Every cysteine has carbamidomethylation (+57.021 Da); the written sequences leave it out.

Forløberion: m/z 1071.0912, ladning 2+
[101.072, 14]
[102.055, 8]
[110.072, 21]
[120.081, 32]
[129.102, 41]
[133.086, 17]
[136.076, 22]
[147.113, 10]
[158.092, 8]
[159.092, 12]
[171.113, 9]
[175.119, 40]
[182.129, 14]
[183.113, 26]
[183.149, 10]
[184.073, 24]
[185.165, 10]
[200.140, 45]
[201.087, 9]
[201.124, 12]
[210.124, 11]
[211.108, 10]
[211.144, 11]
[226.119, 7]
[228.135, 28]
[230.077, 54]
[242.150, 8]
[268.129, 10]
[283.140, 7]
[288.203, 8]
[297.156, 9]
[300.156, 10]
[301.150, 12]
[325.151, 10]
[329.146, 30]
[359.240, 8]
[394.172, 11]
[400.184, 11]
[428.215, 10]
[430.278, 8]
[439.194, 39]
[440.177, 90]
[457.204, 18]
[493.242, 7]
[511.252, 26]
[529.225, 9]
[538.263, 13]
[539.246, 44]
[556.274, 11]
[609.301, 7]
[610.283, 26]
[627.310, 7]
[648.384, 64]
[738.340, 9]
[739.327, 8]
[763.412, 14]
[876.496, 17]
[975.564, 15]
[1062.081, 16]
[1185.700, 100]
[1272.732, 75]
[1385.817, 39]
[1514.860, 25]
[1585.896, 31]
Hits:
1. QVGGDVAELSPIVLDAFAALR: 0.90
Molecular formula: C96H157N25O30
Calculated mass: 2140.1528 Da
Precursor error: +7.0 ppm
Explained intensity: 79%
Bond coverage: 15 of 20
Observed mass: 2140.168 Da
Residues the ladder does not order: Q1-V2, G3-D5, P11-I12, A16-F17
Peak labels: y1 175.119, y2 288.203, y3 359.240, y4 430.278, y6 648.384, y7 763.412, y8 876.496, y9 975.564, y11 1185.700, y12 1272.732, y13 1385.817, y14 1514.860, y15 1585.896, b2 228.135, b5 457.204, b6 556.274, b7 627.310, y1-NH3 158.092, b2-H2O 210.124, b2-NH3 211.108, b3-NH3 268.129, b4-NH3 325.151, b5-H2O 439.194, b5-NH3 440.177, b6-H2O 538.263, b6-NH3 539.246, b7-H2O 609.301, b7-NH3 610.283, b8-H2O 738.340, b8-NH3 739.327, a1 101.072, a2 200.140, p-H2O++ 1062.081, int. VA 171.113, int. LS-H2O 183.113, int. PI-CO 183.149, int. AE 201.087, int. LS 201.124, int. PI 211.144, int. GGD 230.077, int. VAE 300.156, int. VGGD 329.146, immonium E 102.055, immonium F 120.081

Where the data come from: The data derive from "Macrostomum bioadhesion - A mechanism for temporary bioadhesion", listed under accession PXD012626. The sample analysed here came from Macrostomum lignano. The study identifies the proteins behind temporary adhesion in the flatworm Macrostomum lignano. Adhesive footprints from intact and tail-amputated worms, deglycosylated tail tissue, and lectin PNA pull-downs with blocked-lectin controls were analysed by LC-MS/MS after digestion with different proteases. Recorded for this sample: strain: DV1. Enzyme used for proteolysis: trypsin. Spectra were acquired by HCD fragmentation; the instrument was Q Exactive.